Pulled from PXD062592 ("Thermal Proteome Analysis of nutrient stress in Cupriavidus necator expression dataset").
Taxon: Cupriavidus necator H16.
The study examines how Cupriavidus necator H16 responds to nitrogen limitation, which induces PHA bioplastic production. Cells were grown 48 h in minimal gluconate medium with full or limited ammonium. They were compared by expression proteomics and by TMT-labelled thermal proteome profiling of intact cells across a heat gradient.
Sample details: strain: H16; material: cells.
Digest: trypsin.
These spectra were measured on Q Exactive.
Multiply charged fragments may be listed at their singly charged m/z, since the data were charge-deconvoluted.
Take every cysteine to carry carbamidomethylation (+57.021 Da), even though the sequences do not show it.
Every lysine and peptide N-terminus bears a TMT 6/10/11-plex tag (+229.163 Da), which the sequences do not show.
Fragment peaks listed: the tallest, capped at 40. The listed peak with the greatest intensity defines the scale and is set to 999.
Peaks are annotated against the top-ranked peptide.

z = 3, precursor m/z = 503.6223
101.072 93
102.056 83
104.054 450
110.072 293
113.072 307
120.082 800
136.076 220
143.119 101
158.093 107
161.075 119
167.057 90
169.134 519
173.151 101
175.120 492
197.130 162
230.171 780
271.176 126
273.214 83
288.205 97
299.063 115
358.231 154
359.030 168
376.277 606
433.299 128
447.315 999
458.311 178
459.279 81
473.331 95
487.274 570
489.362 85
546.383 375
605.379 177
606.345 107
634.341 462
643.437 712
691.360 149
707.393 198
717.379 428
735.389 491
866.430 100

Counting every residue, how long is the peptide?
The peptide has 10 residues.

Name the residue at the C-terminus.
The residue is lysine (K).

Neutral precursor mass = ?
1507.845 Da, obtained as 3 × (m/z − 1.00728).

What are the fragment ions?
102.056 imm E; 104.054 imm M; 120.082 imm F; 169.134 PV-CO internal; 197.130 PV internal; 230.171 cleaved tag; 358.231 b2; 376.277 y1; 447.315 y2; 459.279 a3; 487.274 b3; 546.383 y3; 606.345 a4; 634.341 b4; 643.437 y4; 707.393 a5; 717.379 b5-H2O; 735.389 b5; 866.430 b6

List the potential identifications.
#1 GAEFTMPVAK: 99%